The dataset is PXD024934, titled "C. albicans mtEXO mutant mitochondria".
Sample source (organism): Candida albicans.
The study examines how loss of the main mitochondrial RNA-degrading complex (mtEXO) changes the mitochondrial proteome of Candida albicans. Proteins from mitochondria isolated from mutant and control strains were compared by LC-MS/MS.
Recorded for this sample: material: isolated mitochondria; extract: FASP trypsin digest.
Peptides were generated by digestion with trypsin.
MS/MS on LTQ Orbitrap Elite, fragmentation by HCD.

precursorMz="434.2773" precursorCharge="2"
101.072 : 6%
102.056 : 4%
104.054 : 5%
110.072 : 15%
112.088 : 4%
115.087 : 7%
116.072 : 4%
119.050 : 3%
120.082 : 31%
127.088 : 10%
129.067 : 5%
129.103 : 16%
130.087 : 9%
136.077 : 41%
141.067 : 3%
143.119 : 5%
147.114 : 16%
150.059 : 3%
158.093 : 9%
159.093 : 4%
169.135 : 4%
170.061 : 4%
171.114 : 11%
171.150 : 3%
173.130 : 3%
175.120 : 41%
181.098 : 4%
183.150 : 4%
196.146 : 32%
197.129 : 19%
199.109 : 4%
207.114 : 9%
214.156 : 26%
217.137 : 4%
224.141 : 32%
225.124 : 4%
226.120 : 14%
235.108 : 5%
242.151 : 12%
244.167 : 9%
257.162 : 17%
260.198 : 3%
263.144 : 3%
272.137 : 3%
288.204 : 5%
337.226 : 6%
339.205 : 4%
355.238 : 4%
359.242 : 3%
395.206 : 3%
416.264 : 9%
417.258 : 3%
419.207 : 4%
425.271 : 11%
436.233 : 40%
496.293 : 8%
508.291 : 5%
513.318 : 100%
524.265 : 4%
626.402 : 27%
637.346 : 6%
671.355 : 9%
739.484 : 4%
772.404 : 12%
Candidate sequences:
* QLIPQLR (confidence 99%)
Calculated monoisotopic mass: 866.5338 Da; Precursor error: +7.2 ppm; Intensity explained: 47%; Bonds covered: 6 of 6; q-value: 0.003; Source protein: Aha1p (AHA1, A0A1D8PU72); Organism: Candida albicans; Precursor neutral mass: 866.540 Da
Marked peaks: 175.120 (y_1 +R), 288.204 (y_2 +L), 416.264 (y_3 +Q), 513.318 (y_4 +P), 257.162 (y_4²⁺), 626.402 (y_5 +I), 739.484 (y_6 +L), 242.151 (b_2 +QL), 355.238 (b_3 +I), 158.093 (y_1-NH3), 496.293 (y_4-NH3), 224.141 (b_2-H2O), 225.124 (b_2-NH3), 337.226 (b_3-H2O), 101.072 (a_1), 214.156 (a_2), 425.271 (parent-H2O²⁺), 226.120 (int. PQ), 339.205 (int. IPQ), 112.088 (imm R-NH3)